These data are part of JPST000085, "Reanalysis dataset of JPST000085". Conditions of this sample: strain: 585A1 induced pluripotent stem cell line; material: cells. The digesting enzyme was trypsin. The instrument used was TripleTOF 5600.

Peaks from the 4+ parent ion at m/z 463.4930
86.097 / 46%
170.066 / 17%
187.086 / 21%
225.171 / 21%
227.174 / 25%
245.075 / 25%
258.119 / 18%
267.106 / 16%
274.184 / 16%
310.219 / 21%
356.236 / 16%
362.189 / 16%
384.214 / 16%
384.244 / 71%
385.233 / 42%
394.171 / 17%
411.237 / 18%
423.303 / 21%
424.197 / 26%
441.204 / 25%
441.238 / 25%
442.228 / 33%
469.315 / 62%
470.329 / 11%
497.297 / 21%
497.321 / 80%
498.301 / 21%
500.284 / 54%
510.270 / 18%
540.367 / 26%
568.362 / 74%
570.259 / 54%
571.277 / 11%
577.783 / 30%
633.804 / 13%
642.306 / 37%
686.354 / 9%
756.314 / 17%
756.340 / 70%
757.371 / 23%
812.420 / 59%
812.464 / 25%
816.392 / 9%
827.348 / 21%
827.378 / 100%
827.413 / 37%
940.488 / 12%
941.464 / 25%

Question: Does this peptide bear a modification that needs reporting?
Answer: No, none.

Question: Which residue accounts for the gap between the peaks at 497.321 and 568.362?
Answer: The gap comes to 71.041. The residue that fits is alanine (A), residue mass 71.037.

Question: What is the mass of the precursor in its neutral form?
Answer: From (m/z − 1.00728) × 4 we get 1849.943 Da.

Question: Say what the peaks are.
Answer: 86.097 = imm. L/I, 245.075 = internal ED, 267.106 = internal EH, 356.236 = a3, 424.197 = y3-NH3, 497.321 = b4, 568.362 = b5, 570.259 = y4, 577.783 = y9^2, 642.306 = y10^2, 756.340 = y5, 812.420 = b7, 827.378 = y6

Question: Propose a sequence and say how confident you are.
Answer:
  RINLAEDVLAWEHER 99%